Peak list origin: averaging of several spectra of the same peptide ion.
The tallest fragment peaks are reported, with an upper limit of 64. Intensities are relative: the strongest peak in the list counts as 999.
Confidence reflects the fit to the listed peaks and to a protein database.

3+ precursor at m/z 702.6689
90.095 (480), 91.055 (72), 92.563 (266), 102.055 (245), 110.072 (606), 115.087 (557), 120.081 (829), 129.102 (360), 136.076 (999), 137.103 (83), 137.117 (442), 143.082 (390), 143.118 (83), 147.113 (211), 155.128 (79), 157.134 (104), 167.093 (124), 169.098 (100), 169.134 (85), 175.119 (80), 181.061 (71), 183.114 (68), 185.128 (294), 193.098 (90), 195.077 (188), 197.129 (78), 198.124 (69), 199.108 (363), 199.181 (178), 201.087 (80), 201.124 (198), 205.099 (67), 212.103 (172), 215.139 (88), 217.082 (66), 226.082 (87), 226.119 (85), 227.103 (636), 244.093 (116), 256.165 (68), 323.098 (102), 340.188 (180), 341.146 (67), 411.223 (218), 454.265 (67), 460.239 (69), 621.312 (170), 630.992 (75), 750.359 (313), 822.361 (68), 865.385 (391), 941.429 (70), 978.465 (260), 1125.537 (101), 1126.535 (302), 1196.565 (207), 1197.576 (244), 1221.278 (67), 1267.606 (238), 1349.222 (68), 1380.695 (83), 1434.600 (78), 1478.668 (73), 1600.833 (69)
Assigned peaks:
| m/z | ion |
|---|---|
| 147.113 | y1 +K |
| 621.312 | y5 |
| 750.359 | y6 +E |
| 865.385 | y7 +D |
| 978.465 | y8 +I |
| 1125.537 | y9 +F |
| 1196.565 | y10 +A |
| 1267.606 | y11 +A |
| 1380.695 | y12 +L |
| 143.082 | b2 +AA |
| 129.102 | y1-H2O |
| 822.361 | b8-NH3 |
| 115.087 | a2 |
| 256.165 | int LAA |
| 340.188 | int PEL |
| 341.146 | int NPE |
| 411.223 | int PELA |
| 102.055 | immonium E |
| 120.081 | immonium F |
| 1197.576 | y10 M+1 |
Top candidate: AAENNPELAAFIDECRNTK
Confidence: 0.99
Mods: none | Theoretical neutral mass: 2104.9848 Da | Share of listed intensity explained: 41% | Bond coverage: 10 of 18 | Protein: Leucine--tRNA ligase (leuS, P07813) | Protein's organism: Escherichia coli | Order not shown by the fragments: E3-E7, C15-T18

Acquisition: Species of origin: Escherichia coli. These are HCD spectra.